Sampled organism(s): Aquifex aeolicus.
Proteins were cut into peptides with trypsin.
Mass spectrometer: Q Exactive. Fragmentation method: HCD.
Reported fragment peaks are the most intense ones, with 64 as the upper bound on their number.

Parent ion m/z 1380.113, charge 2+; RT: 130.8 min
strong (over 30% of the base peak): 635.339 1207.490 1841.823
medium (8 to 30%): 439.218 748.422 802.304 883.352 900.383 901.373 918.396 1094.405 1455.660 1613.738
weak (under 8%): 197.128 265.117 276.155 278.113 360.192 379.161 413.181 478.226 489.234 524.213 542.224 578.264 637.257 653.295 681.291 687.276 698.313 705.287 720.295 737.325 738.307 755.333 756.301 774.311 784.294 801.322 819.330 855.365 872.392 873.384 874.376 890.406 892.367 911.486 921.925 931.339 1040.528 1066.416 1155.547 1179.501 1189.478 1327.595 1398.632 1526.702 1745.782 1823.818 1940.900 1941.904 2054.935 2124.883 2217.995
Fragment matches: 276.155 y2 +EK | 439.218 y3 +Y | 635.339 y5 +PV | 748.422 y6 +I | 911.486 y7 +Y | 1040.528 y8 +E | 1155.547 y9 +D | 1327.595 y11 +GD | 1398.632 y12 +A | 1455.660 y13 +G | 1526.702 y14 +A | 1613.738 y15 +S | 1841.823 y17 +PM | 1940.900 y18 +V | 2054.935 y19 +N | 2217.995 y20 +Y | 278.113 b3 +GYG | 542.224 b5 +YT | 705.287 b6 +Y | 819.330 b7 +N | 918.396 b8 +V | 2124.883 b20 | 755.333 y14-NH3++ | 1823.818 y17-H2O | 524.213 b5-H2O | 687.276 b6-H2O | 801.322 b7-H2O | 802.304 b7-NH3 | 900.383 b8-H2O | 901.373 b8-NH3 | 890.406 a8 | 197.128 int. VP | 265.117 int. YT | 360.192 int. PVY | 379.161 int. TYN | 478.226 int. TYNV | 489.234 int. PVYE | 1941.904 y18 M+1
Top candidate: GYGYTYNVPMSAGAGDDEYIPVYEK - 99%
Theoretical neutral mass: 2758.2109 Da
From protein: Acetoin utilization protein (acuC2, O67877)
Stretches of unproven order: G1-G3, Y4-T5, P9-M10, G15-D16, P21-V22, E24-K25